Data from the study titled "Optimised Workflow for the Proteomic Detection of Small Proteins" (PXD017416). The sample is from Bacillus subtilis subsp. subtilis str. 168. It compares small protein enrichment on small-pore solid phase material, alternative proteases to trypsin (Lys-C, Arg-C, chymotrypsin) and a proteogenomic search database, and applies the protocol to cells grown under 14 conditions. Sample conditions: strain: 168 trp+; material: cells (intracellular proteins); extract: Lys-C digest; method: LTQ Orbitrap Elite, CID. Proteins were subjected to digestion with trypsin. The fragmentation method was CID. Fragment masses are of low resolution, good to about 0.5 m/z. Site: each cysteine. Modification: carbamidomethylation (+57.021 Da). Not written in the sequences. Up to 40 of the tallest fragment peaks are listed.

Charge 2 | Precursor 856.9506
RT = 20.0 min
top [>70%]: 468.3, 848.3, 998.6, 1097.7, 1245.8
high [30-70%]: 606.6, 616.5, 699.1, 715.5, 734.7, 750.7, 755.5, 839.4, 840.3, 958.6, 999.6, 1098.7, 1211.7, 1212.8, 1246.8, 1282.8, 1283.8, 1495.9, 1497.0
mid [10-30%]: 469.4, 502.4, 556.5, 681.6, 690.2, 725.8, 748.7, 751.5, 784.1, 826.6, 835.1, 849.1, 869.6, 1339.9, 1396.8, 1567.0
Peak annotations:
* 1245.8 = y13+
* 998.6 = b9+
* 468.3 = b4+
* 1097.7 = b10+
* 848.3 = p-H2O++
* 1246.8 = y13+ 13C
* 616.5 = y7+
* 755.5 = b7+
* 1282.8 = b12+
* 699.1 = b14++
* 1211.7 = b11+
* 999.6 = b9+ 13C
* 1212.8 = b11+ 13C
* 1497.0 = b15+ 13C
* 1098.7 = b10+ 13C
* 606.6 = b11++
* 1495.9 = b15+
* 715.5 = y8+
* 1283.8 = b12+ 13C
* 958.6 = y10+
* 1567.0 = b16+
* 502.4 = y6+
* 1396.8 = b14+
* 784.1 = b16++
* 748.7 = b15++
* 1339.9 = b13+
* 826.6 = y9-H2O+
* 469.4 = b4+ 13C
* 869.6 = b8+
Possible identities:
- PRVDSTVNEVNAGGVAK | 0.99
Formula: C71H121N23O26
Monoisotopic mass: 1711.8853 Da
Bond coverage: 11 of 16
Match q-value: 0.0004
From protein: D-3-phosphoglycerate dehydrogenase (serA, P35136)
Species: Bacillus subtilis